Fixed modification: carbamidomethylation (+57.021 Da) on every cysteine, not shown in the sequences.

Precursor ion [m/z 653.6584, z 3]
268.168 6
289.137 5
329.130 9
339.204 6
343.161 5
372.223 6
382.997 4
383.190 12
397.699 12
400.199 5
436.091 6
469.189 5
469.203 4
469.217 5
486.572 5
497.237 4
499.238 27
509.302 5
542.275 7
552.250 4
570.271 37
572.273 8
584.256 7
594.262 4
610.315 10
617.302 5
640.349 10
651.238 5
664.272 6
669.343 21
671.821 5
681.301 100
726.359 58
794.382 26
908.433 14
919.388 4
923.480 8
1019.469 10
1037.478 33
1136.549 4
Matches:
- CPAVAAVGPVENLPDYMR (confidence 99%)
Modified residues: only the fixed ones; Calculated monoisotopic mass: 1957.9390 Da; Precursor mass error: +7.3 ppm; Matched intensity: 78%; Bond coverage: 12 of 17; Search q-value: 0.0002; Observed mass: 1957.953 Da
Identified fragments:
268.168 6 int(PAV)
289.137 5 y2-NH3
329.130 9 b3
339.204 6 int(PAVA)
343.161 5 int(VEN)
372.223 6 none
382.997 4 none
383.190 12 none
397.699 12 y6(2+)
400.199 5 none
436.091 6 none
469.189 5 none
469.203 4 none
469.217 5 y3
486.572 5 none
497.237 4 none
499.238 27 b5
509.302 5 none
542.275 7 a6
552.250 4 b6-H2O
570.271 37 b6
572.273 8 none
584.256 7 y4
594.262 4 none
610.315 10 none
617.302 5 y10(2+)
640.349 10 none
651.238 5 none
664.272 6 y5-NH3
669.343 21 b7
671.821 5 none
681.301 100 y5
726.359 58 b8
794.382 26 y6
908.433 14 y7
919.388 4 none
923.480 8 none
1019.469 10 y8-H2O
1037.478 33 y8
1136.549 4 y9

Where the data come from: The digest was prepared with trypsin. The data come from timsTOF Pro.